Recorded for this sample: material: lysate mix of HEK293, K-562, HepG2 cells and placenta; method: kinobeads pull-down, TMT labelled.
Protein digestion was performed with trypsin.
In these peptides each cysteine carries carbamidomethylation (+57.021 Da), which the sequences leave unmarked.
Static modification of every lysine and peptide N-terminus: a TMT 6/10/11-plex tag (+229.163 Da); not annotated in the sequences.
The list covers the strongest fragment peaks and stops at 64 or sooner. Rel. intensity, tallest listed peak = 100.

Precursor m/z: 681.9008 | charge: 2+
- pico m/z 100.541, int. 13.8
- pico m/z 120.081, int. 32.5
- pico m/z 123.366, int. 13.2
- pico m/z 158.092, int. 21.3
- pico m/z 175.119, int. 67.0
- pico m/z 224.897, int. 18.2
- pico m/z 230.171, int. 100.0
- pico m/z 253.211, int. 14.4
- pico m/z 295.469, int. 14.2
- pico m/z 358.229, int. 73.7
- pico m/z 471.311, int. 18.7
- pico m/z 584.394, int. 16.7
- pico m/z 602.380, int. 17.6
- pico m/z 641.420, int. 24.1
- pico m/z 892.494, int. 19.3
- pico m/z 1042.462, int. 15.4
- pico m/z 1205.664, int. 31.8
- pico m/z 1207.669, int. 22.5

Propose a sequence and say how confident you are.
QIIGLGTFER (prob. 0.99)

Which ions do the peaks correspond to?
230.171 is intact tag, 358.229 is b1, 175.119 is y1, 120.081 is immonium F, 641.420 is b4, 158.092 is y1-NH3, 892.494 is y8, 471.311 is b2, 584.394 is b3

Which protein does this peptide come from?
Echinoderm microtubule-associated protein-like 4 (EML4, Q9HC35), residues 355 to 364.

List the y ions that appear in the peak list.
y1 and y8.